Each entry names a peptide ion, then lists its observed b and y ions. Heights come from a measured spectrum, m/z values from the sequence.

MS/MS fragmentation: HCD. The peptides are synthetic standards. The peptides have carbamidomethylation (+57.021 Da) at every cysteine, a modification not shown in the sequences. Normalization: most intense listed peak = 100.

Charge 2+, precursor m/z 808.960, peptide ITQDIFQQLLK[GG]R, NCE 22
{175.119, 41} [y1], {215.139, 6} [b2], {343.198, 6} [b3],
{417.257, 42} [y2], {458.225, 39} [b4], {530.341, 33} [y3],
{571.309, 34} [b5], {643.425, 30} [y4], {701.894, 55} [y10²⁺],
{718.377, 19} [b6], {752.418, 47} [y11²⁺], {771.484, 36} [y5],
{846.436, 11} [b7], {899.542, 48} [y6], {974.494, 16} [b8],
{1046.611, 100} [y7], {1087.578, 21} [b9], {1159.695, 17} [y8],
{1200.662, 17} [b10], {1274.722, 24} [y9], {1402.780, 7} [y10],
{1442.800, 21} [b11]

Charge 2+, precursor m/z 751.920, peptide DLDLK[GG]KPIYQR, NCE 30
{175.119, 9} [y1], {229.118, 10} [b2], {303.178, 4} [y2],
{344.145, 32} [b3], {457.229, 8} [b4], {466.241, 12} [y3],
{523.809, 15} [y7²⁺], {579.325, 4} [y4], {580.351, 25} [y8²⁺],
{637.864, 25} [y9²⁺], {676.378, 100} [y5], {694.406, 18} [y10²⁺],
{699.367, 17} [b5], {804.473, 57} [y6], {827.462, 3} [b6],
{924.515, 2} [b7], {1037.599, 3} [b8], {1046.611, 22} [y7],
{1159.695, 5} [y8], {1274.722, 5} [y9]

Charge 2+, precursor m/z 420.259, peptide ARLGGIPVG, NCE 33
{175.108, 2} [y2], {228.146, 1} [b2], {272.160, 15} [y3],
{333.208, 3} [b7²⁺], {455.272, 17} [b5], {568.357, 100} [b6]

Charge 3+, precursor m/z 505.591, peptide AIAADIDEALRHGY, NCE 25
{185.128, 31} [b2], {256.166, 6} [b3], {376.162, 2} [y3],
{532.263, 1} [y4], {537.272, 4} [y9²⁺], {594.786, 8} [y10²⁺],
{630.304, 16} [y11²⁺], {665.823, 100} [y12²⁺], {722.365, 2} [y13²⁺],
{960.453, 2} [y8]